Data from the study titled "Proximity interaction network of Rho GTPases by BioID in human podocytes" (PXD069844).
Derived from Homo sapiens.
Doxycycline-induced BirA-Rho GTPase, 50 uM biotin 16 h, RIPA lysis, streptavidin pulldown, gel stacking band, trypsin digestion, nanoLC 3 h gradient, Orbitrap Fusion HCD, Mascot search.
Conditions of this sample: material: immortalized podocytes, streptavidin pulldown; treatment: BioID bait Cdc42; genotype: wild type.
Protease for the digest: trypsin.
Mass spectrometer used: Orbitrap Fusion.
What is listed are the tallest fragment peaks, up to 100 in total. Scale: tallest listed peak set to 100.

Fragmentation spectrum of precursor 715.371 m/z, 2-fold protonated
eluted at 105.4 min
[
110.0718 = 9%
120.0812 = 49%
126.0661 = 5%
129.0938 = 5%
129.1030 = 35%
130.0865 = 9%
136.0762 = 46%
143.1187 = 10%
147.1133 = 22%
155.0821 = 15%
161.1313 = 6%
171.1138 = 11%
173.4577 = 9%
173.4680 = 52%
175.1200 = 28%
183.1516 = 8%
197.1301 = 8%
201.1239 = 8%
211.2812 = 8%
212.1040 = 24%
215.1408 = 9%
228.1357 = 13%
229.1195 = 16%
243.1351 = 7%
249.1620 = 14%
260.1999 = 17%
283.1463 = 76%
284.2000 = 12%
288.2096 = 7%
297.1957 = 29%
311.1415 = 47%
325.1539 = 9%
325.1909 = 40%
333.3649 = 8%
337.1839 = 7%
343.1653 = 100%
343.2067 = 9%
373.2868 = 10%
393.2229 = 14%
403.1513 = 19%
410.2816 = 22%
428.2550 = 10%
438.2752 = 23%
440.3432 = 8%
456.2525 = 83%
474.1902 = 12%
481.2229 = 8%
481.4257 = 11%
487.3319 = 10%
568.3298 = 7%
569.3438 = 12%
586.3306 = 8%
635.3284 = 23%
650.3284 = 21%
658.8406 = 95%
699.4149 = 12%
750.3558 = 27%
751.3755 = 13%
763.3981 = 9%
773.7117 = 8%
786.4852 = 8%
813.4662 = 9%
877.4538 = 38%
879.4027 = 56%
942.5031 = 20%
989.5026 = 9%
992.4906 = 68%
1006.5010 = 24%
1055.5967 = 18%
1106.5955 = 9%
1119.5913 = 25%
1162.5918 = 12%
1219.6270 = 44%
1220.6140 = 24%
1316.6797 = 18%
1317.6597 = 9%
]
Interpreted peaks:
ion	m/z
y(12)++	658.84
y(8)	992.49
y(7)	879.40
y(11)	1219.63
b(4)	325.19
a(4)	297.20
y(1)	175.12
y(6)	750.36
internal PGG	212.10
b(5)	438.28
y(5)	635.33
a(5)	410.28
y(12)-NH3++	650.33
y(12)	1316.68
internal GGI	228.14
internal GII	284.20
y(10)	1162.59
a(2)	183.15
y(2)	288.21
Ranking:
#1 IPGGIIEDSC[+58.0055]VLR (prob. 99%)
Elemental formula: C61H104N16O21S
Calculated monoisotopic mass: 1428.7283 Da
Cleavages seen: 10 of 12
Protein match: T-complex protein 1 subunit gamma (CCT3, P49368)
Residues: 204-216
Precursor neutral mass: 1428.727 Da
Order taken from the database: S9-V11
Another precursor seems to contribute: FYLENLEQM[+15.9949]VK (2+, m/z 715.35): y(1) 147.11, b(2) 311.14, y(3) 393.22, y(7) 877.45, y(8) 1006.50, y(9) 1119.59